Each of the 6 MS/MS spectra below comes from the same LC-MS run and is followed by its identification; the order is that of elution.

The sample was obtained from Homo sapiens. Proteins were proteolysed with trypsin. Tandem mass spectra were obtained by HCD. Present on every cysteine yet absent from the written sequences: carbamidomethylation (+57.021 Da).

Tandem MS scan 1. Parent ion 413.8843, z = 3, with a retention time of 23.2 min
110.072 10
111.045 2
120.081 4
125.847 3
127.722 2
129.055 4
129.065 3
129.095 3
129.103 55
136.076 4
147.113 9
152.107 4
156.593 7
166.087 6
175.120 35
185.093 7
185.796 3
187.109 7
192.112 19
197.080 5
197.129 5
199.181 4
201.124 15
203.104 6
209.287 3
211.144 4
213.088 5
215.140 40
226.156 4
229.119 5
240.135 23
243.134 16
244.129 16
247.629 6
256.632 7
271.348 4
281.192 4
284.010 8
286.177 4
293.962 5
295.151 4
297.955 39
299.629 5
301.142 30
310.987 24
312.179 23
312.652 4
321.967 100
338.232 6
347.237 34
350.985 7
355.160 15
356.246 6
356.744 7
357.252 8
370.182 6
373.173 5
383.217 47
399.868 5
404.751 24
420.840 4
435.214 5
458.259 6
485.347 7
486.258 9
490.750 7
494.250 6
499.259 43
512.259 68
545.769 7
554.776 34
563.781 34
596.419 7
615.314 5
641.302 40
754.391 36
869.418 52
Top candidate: LEKDLEEAHR
Posterior probability: 99%
Protein: CDK5 regulatory subunit-associated protein 2 (CDK5RAP2, Q96SN8); Position in protein: 418-427
Peak labels: imm(H) 110.072 | y2^2+ 156.593 | y1 175.120 | y3^2+ 192.112 | DL-CO internal 201.124 | a2 215.140 | DL internal 229.119 | b2 243.134 | KD internal 244.129 | y4-H2O^2+ 247.629 | y4^2+ 256.632 | y2-NH3 295.151 | y2 312.179 | EKD-H2O internal 355.160 | EKD internal 373.173 | y3 383.217 | y7^2+ 435.214 | a4 458.259 | b4 486.258 | y8-NH3^2+ 490.750 | y4-H2O 494.250 | y8^2+ 499.259 | y4 512.259 | y9-H2O^2+ 554.776 | y9^2+ 563.781 | y5 641.302 | y6 754.391 | y7 869.418

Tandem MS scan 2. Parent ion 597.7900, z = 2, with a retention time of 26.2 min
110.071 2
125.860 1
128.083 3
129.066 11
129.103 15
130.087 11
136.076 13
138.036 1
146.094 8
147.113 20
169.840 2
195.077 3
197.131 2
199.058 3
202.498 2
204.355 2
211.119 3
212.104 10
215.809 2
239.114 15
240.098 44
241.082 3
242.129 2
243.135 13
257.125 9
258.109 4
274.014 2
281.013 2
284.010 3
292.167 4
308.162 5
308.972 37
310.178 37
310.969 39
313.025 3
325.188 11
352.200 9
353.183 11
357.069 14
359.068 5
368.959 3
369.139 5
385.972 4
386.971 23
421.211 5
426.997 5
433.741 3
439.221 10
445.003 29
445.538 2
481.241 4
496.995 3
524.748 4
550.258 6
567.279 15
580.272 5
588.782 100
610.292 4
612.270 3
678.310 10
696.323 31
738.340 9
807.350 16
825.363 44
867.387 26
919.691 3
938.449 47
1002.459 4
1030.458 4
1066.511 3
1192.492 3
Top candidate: QQLEEQEYK
Posterior probability: 99%
Protein: CDK5 regulatory subunit-associated protein 2 (CDK5RAP2, Q96SN8); Position in protein: 1204-1212
Peak labels: y1-H2O 129.103 | y1-NH3 130.087 | imm(Y) 136.076 | y1 147.113 | b2-H2O 239.114 | b2-NH3 240.098 | LE internal 243.135 | b2 257.125 | EQ internal 258.109 | y2-H2O 292.167 | y2 310.178 | b3-H2O 352.200 | b3-NH3 353.183 | y3-H2O 421.211 | y3 439.221 | b4-H2O 481.241 | y8-H2O^2+ 524.748 | y4-NH3 550.258 | y4 567.279 | precursor-H2O^2+ 588.782 | b5-H2O 610.292 | y5-H2O 678.310 | y5 696.323 | b6-H2O 738.340 | y6-H2O 807.350 | y6 825.363 | b7-H2O 867.387 | y7 938.449 | b8-H2O 1030.458 | y8 1066.511

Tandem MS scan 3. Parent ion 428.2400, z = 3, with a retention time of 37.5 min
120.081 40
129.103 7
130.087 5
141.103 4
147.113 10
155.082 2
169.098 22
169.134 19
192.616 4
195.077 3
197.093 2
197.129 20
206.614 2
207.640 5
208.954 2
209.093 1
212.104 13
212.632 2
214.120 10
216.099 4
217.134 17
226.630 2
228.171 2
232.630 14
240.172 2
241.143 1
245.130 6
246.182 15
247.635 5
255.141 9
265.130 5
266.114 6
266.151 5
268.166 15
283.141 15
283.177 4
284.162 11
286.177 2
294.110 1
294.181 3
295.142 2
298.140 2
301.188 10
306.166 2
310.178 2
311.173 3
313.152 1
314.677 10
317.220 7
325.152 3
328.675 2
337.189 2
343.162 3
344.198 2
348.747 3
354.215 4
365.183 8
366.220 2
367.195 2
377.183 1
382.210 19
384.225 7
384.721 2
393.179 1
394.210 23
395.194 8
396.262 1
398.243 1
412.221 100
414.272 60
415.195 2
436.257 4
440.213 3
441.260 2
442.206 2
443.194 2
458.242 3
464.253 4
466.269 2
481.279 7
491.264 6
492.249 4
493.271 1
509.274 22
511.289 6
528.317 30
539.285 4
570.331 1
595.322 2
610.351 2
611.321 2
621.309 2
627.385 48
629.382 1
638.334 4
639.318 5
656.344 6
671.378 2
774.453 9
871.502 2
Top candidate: PVSQPFVNPAVK
Posterior probability: 90%
Protein: Uncharacterized protein C1orf87 (C1orf87, Q8N0U7); Position in protein: 454-465
Peak labels: imm(F) 120.081 | y1-H2O 129.103 | y1-NH3 130.087 | PA-CO internal 141.103 | y1 147.113 | PA internal 169.098 | a2 169.134 | b2 197.129 | y4^2+ 207.640 | NP internal 212.104 | VN internal 214.120 | SQ internal 216.099 | PF-CO internal 217.134 | y2-H2O 228.171 | PF internal 245.130 | y2 246.182 | b3-H2O 266.151 | PAV internal 268.166 | NPA internal 283.141 | b3 284.162 | SQP-H2O internal 295.142 | VNP internal 311.173 | SQP internal 313.152 | y3 317.220 | PFV internal 344.198 | VNPA internal 382.210 | a4 384.225 | b4-H2O 394.210 | b4-NH3 395.194 | y4-H2O 396.262 | b4 412.221 | y4 414.272 | y8^2+ 436.257 | PFVN internal 458.242 | a5 481.279 | b5-H2O 491.264 | b5-NH3 492.249 | b5 509.274 | y5-NH3 511.289 | y5 528.317 | y6 627.385 | b6-H2O 638.334 | b6-NH3 639.318 | b6 656.344 | y7 774.453 | y8 871.502

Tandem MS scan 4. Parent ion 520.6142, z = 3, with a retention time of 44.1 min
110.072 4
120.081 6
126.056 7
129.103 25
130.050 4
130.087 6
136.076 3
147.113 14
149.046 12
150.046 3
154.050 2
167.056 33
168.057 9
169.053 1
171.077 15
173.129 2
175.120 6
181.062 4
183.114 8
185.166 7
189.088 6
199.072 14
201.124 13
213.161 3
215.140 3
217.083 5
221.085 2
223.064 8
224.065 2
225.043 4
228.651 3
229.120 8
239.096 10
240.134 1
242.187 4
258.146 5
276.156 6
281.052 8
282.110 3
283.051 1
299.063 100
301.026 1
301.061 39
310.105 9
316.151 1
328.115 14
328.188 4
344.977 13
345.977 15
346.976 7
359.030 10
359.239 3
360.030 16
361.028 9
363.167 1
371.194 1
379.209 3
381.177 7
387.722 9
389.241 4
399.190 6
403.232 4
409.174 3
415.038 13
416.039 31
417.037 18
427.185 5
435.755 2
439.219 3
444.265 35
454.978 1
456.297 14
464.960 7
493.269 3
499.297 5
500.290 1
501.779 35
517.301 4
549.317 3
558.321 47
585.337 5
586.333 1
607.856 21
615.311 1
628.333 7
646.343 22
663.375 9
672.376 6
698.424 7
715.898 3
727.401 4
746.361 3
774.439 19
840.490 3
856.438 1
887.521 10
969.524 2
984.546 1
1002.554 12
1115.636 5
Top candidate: ESEVLDLKEQLEK
Posterior probability: 99%
Protein: Pericentrin (PCNT, O95613); Position in protein: 1652-1664
Peak labels: y1-H2O 129.103 | y1-NH3 130.087 | y1 147.113 | a2 189.088 | b2-H2O 199.072 | b2 217.083 | y2-H2O 258.146 | y2 276.156 | SEV internal 316.151 | b3-H2O 328.115 | VLD internal 328.188 | EQL internal 371.194 | y6-NH3^2+ 379.209 | y6^2+ 387.722 | y3 389.241 | b4-H2O 427.185 | y7-NH3^2+ 435.755 | y7^2+ 444.265 | y8-NH3^2+ 493.269 | y8^2+ 501.779 | y4 517.301 | y9-H2O^2+ 549.317 | y9^2+ 558.321 | y10^2+ 607.856 | y5-H2O 628.333 | y5 646.343 | y11-H2O^2+ 663.375 | y11^2+ 672.376 | y12^2+ 715.898 | y6 774.439 | y7 887.521 | y8-H2O 984.546 | y8 1002.554 | y9 1115.636

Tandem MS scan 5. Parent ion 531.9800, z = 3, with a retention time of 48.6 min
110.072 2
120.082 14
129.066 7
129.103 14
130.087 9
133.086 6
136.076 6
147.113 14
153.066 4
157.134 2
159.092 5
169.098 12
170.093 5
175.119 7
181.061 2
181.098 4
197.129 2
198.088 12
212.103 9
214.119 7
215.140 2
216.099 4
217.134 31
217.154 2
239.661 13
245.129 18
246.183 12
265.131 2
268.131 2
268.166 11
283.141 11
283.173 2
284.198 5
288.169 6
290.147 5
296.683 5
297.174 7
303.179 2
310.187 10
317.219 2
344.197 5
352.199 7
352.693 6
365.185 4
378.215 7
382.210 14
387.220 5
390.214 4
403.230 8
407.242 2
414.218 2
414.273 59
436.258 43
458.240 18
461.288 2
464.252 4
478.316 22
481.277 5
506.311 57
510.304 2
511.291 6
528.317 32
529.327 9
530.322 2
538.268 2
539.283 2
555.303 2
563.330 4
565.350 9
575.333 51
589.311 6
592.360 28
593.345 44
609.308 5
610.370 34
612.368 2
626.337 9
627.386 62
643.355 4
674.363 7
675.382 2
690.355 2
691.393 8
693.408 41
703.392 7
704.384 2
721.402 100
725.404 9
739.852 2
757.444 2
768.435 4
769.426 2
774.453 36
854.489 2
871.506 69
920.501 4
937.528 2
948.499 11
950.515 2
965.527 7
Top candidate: (ac)-IRPVSQPFVNPAVK
Posterior probability: 99%
Protein: Uncharacterized protein C1orf87 (C1orf87, Q8N0U7); Position in protein: 452-465
Peak labels: imm(F) 120.082 | y1-H2O 129.103 | y1-NH3 130.087 | y1 147.113 | y2 246.183 | PAV internal 268.166 | NPA internal 283.141 | y3 317.219 | PFV internal 344.197 | VNPA internal 382.210 | y4 414.273 | y8^2+ 436.258 | PFVN internal 458.240 | y5-NH3 511.291 | y5 528.317 | PFVNPA internal 626.337 | y6 627.386 | y7 774.453 | y8-NH3 854.489 | y8 871.506 | b8-NH3 950.515

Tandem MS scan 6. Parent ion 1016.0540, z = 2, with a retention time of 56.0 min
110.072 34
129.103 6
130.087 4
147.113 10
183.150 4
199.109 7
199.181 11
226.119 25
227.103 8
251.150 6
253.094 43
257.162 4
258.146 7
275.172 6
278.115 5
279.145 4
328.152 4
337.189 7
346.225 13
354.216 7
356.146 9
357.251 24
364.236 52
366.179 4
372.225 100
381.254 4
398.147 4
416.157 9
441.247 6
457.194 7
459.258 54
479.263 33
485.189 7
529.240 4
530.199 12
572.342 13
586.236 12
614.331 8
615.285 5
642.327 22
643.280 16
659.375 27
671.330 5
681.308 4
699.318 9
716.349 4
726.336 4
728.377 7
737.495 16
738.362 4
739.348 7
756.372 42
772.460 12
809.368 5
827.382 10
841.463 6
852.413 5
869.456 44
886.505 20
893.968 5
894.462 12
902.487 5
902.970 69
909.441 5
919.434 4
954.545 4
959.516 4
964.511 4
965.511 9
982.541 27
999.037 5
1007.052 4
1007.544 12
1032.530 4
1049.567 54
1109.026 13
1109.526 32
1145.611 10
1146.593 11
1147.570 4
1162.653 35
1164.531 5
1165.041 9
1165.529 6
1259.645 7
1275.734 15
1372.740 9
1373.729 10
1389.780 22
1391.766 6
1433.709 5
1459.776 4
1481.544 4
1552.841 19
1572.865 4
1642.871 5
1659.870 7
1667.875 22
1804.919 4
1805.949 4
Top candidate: LIHN(deam)YNLIYNLSLSPQK
Posterior probability: 99%
Protein: Uncharacterized protein C1orf87 (C1orf87, Q8N0U7); Position in protein: 504-520
Peak labels: imm(H) 110.072 | y1-H2O 129.103 | y1-NH3 130.087 | y1 147.113 | a2 199.181 | PQ internal 226.119 | IH internal 251.150 | HN(deam) internal 253.094 | y2-H2O 257.162 | y2-NH3 258.146 | y2 275.172 | YN internal 278.115 | b3-H2O 346.225 | y3-H2O 354.216 | b3 364.236 | IHN(deam) internal 366.179 | y3 372.225 | HN(deam)Y internal 416.157 | y4-H2O 441.247 | y4 459.258 | b4 479.263 | IHN(deam)Y internal 529.240 | HN(deam)YN internal 530.199 | y5 572.342 | a5 614.331 | b5 642.327 | y6 659.375 | a6 728.377 | b6-H2O 738.362 | b6-NH3 739.348 | b6 756.372 | y7 772.460 | a7 841.463 | b7 869.456 | y8 886.505 | y15-H2O^2+ 893.968 | y15-NH3^2+ 894.462 | y15^2+ 902.970 | a8 954.545 | y16^2+ 959.516 | b8-NH3 965.511 | b8 982.541 | precursor-H2O^2+ 1007.052 | precursor-NH3^2+ 1007.544 | y9 1049.567 | b9 1145.611 | y10 1162.653 | b10 1259.645 | y11 1275.734 | b11 1372.740 | y12 1389.780 | b12 1459.776 | y13 1552.841 | b14 1659.870 | y14 1667.875 | y15 1804.919